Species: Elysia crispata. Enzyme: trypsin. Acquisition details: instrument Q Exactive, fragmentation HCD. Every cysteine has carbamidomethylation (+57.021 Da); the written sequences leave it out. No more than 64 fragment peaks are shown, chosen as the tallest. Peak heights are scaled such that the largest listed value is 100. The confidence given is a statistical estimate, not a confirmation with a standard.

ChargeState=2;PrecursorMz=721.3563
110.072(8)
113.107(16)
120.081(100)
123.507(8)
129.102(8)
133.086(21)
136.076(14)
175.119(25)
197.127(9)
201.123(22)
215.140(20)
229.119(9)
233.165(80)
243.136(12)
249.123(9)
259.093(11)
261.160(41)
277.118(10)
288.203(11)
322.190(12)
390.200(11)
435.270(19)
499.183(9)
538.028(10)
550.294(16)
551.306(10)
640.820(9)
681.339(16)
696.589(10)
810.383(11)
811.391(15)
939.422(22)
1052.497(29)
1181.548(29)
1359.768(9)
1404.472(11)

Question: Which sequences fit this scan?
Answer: LFELEEMDLFR [high, 99%]

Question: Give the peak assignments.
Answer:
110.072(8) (unknown)
113.107(16) (unknown)
120.081(100) (immonium F)
123.507(8) (unknown)
129.102(8) (unknown)
133.086(21) (unknown)
136.076(14) (unknown)
175.119(25) (y1)
197.127(9) (unknown)
201.123(22) (DL-CO internal)
215.140(20) (EL-CO internal)
229.119(9) (DL internal)
233.165(80) (a2)
243.136(12) (EL internal)
249.123(9) (FE-CO internal)
259.093(11) (EE internal)
261.160(41) (b2)
277.118(10) (FE internal)
288.203(11) (unknown)
322.190(12) (y2)
390.200(11) (b3)
435.270(19) (y3)
499.183(9) (unknown)
538.028(10) (unknown)
550.294(16) (y4)
551.306(10) (unknown)
640.820(9) (unknown)
681.339(16) (y5)
696.589(10) (unknown)
810.383(11) (y6)
811.391(15) (unknown)
939.422(22) (y7)
1052.497(29) (y8)
1181.548(29) (y9)
1359.768(9) (unknown)
1404.472(11) (unknown)

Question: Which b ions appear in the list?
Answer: b2 and b3.

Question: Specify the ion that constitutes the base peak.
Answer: Identity of m/z 120.081: immonium F - the immonium ion of phenylalanine.

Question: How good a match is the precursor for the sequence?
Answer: Calculation gives m/z 721.3552, hence an error of +1.5 ppm.